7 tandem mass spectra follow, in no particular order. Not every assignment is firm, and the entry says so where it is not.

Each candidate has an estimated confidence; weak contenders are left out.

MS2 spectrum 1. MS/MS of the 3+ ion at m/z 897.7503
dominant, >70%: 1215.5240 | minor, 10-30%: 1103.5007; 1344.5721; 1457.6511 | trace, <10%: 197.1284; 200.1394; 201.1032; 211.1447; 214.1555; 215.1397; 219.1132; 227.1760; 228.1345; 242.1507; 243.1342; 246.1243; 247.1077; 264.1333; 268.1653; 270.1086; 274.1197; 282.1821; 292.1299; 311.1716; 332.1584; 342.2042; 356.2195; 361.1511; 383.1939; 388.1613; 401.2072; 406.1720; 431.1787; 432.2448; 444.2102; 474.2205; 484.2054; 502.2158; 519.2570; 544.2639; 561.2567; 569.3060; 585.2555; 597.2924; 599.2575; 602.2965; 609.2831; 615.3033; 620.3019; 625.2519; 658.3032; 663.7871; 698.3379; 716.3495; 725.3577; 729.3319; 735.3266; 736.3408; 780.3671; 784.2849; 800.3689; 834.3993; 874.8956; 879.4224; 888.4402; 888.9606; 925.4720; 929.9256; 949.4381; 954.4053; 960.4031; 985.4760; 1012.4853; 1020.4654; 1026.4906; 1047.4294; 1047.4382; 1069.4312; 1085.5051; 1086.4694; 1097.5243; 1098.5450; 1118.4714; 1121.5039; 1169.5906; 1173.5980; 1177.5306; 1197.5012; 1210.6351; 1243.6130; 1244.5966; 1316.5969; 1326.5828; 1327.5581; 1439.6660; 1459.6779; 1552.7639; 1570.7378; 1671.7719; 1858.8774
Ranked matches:
1. [Carbamidomethyl]-FSNLTDVDATLLEPASC[Carbamidomethyl]AC[Carbamidomethyl]HGLDK, probability 75%
Interpreted peaks: 197.13 -> internal LT-H2O, 200.14 -> internal NL-CO, 215.14 -> internal LT, 227.18 -> internal LL, 228.13 -> internal NL, 243.13 -> internal LE, 264.13 -> a(2), 274.12 -> b(2)-H2O, 292.13 -> b(2), 356.22 -> internal LLE, 388.16 -> b(3)-H2O, 406.17 -> b(3), 431.18 -> internal TDVD, 432.24 -> y(4), 444.21 -> internal NLTD, 519.26 -> b(4), 569.31 -> y(5), 599.26 -> y(11)-H2O++, 602.30 -> b(5)-H2O, 620.30 -> b(5), 663.79 -> y(12)-H2O++, 729.33 -> y(6), 735.33 -> b(6), 800.37 -> y(7), 834.40 -> b(7), 949.44 -> b(8), 960.40 -> y(8), 1020.47 -> b(9), 1047.44 -> y(9), 1103.50 -> b(10)-H2O, 1118.47 -> y(10), 1121.50 -> b(10), 1197.50 -> y(11)-H2O, 1215.52 -> y(11), 1327.56 -> y(12)-NH3, 1344.57 -> y(12), 1457.65 -> y(13), 1459.68 -> b(13)-NH3, 1570.74 -> y(14), 1671.77 -> y(15)

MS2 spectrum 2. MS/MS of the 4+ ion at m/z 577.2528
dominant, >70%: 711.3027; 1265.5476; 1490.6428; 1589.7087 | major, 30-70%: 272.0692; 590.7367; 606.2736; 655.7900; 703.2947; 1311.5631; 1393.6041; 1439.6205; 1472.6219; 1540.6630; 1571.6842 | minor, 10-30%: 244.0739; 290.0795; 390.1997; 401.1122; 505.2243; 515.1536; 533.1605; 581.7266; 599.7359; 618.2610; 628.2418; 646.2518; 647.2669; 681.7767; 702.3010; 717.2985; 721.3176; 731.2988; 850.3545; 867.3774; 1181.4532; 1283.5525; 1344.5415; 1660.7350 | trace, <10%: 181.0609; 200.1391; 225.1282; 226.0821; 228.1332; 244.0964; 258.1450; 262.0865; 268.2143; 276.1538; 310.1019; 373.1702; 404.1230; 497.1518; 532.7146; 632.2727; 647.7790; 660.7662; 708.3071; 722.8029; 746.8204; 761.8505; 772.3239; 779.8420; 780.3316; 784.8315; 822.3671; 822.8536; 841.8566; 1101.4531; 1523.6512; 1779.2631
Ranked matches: unassigned

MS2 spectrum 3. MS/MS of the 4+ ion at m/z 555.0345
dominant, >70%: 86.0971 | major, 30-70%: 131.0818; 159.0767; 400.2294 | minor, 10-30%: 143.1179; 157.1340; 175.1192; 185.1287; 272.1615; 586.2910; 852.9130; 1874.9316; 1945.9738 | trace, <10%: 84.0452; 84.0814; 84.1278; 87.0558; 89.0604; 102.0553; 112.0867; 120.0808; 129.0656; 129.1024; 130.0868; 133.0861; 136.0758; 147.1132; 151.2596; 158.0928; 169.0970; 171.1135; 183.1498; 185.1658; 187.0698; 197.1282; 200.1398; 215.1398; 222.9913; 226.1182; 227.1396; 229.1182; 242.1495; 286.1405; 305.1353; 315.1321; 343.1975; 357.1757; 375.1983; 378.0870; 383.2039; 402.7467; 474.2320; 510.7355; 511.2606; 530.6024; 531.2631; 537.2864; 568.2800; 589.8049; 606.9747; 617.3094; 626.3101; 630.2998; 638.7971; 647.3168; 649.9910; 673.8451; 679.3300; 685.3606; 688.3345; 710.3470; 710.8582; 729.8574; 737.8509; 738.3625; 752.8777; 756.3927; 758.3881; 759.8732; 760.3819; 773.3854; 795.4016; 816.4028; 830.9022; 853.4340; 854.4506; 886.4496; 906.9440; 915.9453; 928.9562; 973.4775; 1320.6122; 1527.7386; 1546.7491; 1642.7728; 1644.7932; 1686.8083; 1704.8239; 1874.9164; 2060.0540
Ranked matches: no peptide assigned

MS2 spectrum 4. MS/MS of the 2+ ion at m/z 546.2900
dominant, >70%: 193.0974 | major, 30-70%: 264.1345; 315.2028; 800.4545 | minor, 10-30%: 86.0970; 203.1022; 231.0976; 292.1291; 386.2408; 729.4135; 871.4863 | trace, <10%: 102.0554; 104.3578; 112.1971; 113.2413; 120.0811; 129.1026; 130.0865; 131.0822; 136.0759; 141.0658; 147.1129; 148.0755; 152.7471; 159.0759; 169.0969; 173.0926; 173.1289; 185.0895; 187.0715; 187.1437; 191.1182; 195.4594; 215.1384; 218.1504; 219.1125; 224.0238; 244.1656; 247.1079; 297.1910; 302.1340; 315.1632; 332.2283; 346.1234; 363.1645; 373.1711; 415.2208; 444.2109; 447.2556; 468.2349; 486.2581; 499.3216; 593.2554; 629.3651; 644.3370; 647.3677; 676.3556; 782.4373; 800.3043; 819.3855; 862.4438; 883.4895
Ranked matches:
1. [Carbamidomethyl]-YAATEIAPAK, probability 85%
Modifications: carbamidomethylation on the N-terminus; Bonds covered: 8 of 9; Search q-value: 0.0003
Interpreted peaks: 86.10 -> immonium L/I, 102.06 -> immonium E, 129.10 -> y(1)-H2O, 130.09 -> y(1)-NH3, 136.08 -> immonium Y, 147.11 -> y(1), 169.10 -> internal AP, 173.09 -> internal AT, 193.10 -> a(1), 203.10 -> internal TE-CO, 218.15 -> y(2), 231.10 -> internal TE, 264.13 -> a(2), 292.13 -> b(2), 297.19 -> y(3)-H2O, 302.13 -> internal ATE, 315.20 -> y(3), 363.16 -> b(3), 373.17 -> internal AATE, 386.24 -> y(4), 415.22 -> internal ATEI, 499.32 -> y(5), 593.26 -> b(5), 729.41 -> y(7), 782.44 -> y(8)-H2O, 800.45 -> y(8), 871.49 -> y(9)

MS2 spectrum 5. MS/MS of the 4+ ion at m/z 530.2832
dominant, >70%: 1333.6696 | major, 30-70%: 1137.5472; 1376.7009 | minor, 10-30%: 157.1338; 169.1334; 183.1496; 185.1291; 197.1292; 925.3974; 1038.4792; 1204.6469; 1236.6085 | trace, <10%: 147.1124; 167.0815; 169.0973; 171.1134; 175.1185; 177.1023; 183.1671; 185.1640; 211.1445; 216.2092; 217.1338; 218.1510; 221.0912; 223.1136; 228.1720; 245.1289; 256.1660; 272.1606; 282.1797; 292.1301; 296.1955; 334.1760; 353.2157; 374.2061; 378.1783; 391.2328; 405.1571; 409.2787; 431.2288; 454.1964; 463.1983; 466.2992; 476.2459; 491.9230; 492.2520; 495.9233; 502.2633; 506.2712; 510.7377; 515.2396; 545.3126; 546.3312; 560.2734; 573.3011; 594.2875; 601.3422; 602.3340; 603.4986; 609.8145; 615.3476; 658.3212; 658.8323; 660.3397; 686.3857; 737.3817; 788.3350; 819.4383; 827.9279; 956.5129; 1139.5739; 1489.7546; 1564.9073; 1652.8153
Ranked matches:
1. AIAPIYGVPVVLHTD[Carbamidomethyl]HC[Carbamidomethyl]AK, probability 55%
2. AIAPIYGVPVVLHTDH[Carbamidomethyl]C[Carbamidomethyl]AK, probability 10%
3. AIAPIYGVPVVLH[Carbamidomethyl]TDHC[Carbamidomethyl]AK, probability 5%
Interpreted peaks (top candidate): 147.11 -> y(1), 157.13 -> a(2), 169.10 -> internal AP, 169.13 -> internal VP-CO, 183.15 -> internal PI-CO, 185.13 -> b(2), 197.13 -> internal VP, 211.14 -> internal PI, 218.15 -> y(2), 221.09 -> internal YG, 228.17 -> a(3), 256.17 -> b(3), 282.18 -> internal IAP, 296.20 -> internal VPV, 334.18 -> internal IYG, 353.22 -> b(4), 374.21 -> internal PIY, 378.18 -> y(3), 409.28 -> internal PVVL, 431.23 -> internal PIYG, 454.20 -> y(7)-H2O++, 463.20 -> y(7)++, 466.30 -> b(5), 510.74 -> y(8)-H2O++, 515.24 -> y(4), 560.27 -> y(9)-H2O++, 609.81 -> y(10)-H2O++, 658.32 -> y(11)-H2O++, 658.83 -> y(11)-NH3++, 686.39 -> b(7), 788.34 -> y(6), 925.40 -> y(7), 1038.48 -> y(8), 1137.55 -> y(9), 1236.61 -> y(10), 1333.67 -> y(11), 1489.75 -> y(13), 1652.82 -> y(14)

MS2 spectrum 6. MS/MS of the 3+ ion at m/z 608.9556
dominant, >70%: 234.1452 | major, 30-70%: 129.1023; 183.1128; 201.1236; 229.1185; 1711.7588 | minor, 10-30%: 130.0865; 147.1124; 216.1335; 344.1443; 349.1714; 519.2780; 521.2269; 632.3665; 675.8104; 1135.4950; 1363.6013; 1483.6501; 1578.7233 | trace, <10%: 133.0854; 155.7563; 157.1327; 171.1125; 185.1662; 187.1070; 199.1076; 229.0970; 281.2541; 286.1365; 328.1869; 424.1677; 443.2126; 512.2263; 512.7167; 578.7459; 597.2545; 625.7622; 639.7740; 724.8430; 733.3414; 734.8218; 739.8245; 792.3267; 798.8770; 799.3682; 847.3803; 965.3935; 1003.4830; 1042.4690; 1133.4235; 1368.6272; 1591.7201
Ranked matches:
1. LDLDVLDGAQDLGLDSK and a calcium ion in place of two protons (+37.947 Da), position not fixed by the fragments, probability 90%
Interpreted peaks: 129.10 -> y(1)-H2O, 130.09 -> y(1)-NH3, 147.11 -> y(1), 171.11 -> internal LG, 201.12 -> a(2), 216.13 -> y(2)-H2O, 229.12 -> b(2), 234.15 -> y(2), 328.19 -> internal LDV, 344.14 -> internal DLD, 349.17 -> y(3), 443.21 -> internal DLDV, 512.23 -> y(10)-H2O++, 512.72 -> y(10)-NH3++, 519.28 -> y(5), 521.23 -> y(10)++, 578.75 -> y(11)++, 632.37 -> y(6), 675.81 -> y(13)-H2O++, 733.34 -> y(14)-H2O++, 798.88 -> y(15)++, 847.38 -> y(16)-H2O++, 1363.60 -> b(13), 1368.63 -> y(13), 1483.65 -> y(14), 1578.72 -> y(15)-H2O, 1591.72 -> b(15), 1711.76 -> y(16)

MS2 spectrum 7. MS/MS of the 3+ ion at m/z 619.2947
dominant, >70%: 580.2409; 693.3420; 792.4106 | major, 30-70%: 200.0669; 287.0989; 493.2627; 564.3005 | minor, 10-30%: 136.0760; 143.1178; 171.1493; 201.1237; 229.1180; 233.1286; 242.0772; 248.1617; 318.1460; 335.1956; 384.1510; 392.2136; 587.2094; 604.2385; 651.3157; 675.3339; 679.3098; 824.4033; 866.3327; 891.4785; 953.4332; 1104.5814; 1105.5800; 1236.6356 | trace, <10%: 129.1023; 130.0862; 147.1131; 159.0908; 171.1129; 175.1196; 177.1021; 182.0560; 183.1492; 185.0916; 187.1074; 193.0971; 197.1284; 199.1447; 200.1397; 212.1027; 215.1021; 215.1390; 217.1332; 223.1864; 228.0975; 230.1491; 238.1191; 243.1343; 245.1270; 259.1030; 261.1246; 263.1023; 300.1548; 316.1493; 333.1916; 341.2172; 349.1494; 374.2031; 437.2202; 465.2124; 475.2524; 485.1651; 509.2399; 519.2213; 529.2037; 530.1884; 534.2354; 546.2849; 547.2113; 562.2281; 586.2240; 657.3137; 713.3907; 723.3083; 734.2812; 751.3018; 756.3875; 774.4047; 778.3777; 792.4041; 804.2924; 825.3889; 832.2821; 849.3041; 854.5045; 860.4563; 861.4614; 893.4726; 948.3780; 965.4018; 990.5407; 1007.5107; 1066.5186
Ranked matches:
1. [Carbamidomethyl]-DNPYGFDVVVEATGSTK, probability 60%
2. D[Carbamidomethyl]NPYGFDVVVEATGSTK, probability 10%
Interpreted peaks (top candidate): 129.10 -> y(1)-H2O, 130.09 -> y(1)-NH3, 136.08 -> immonium Y, 147.11 -> y(1), 171.15 -> internal VV-CO, 187.11 -> internal DV-CO, 199.14 -> internal VV, 201.12 -> internal VE-CO, 212.10 -> internal NP, 215.10 -> internal DV, 229.12 -> internal VE, 230.15 -> y(2)-H2O, 233.13 -> internal PY-CO, 248.16 -> y(2), 259.10 -> a(2), 261.12 -> internal PY, 263.10 -> internal FD, 287.10 -> b(2), 300.15 -> internal VEA, 318.15 -> internal PYG, 335.20 -> y(3), 374.20 -> y(4)-H2O, 384.15 -> b(3), 392.21 -> y(4), 465.21 -> internal PYGF, 475.25 -> y(5)-H2O, 493.26 -> y(5), 519.22 -> a(4), 529.20 -> b(4)-H2O, 530.19 -> b(4)-NH3, 546.28 -> y(6)-H2O, 547.21 -> b(4), 564.30 -> y(6), 580.24 -> internal PYGFD, 586.22 -> b(5)-H2O, 587.21 -> b(5)-NH3, 604.24 -> b(5), 675.33 -> y(7)-H2O, 679.31 -> internal PYGFDV, 693.34 -> y(7), 723.31 -> a(6), 734.28 -> b(6)-NH3, 751.30 -> b(6), 774.40 -> y(8)-H2O, 792.41 -> y(8), 849.30 -> b(7)-NH3, 866.33 -> b(7), 891.48 -> y(9), 948.38 -> b(8)-NH3, 965.40 -> b(8), 990.54 -> y(10), 1105.58 -> y(11)

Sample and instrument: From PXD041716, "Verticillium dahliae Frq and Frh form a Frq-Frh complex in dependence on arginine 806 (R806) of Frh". The origin of the sample is Verticillium dahliae JR2. Mycelia grown 2 days in simulated xylem medium in light; GFP-trap pull-down; chloroform-methanol extraction; trypsin digestion with RapiGest; StageTip cleanup; LC-MS/MS on Q Exactive HF (HCD); MaxQuant/Perseus label-free analysis. Proteins were cut into peptides with trypsin. Instrument of acquisition: Q Exactive HF. These are deconvoluted peaks, so an ion of higher charge, the precursor included, can appear at its 1+ m/z.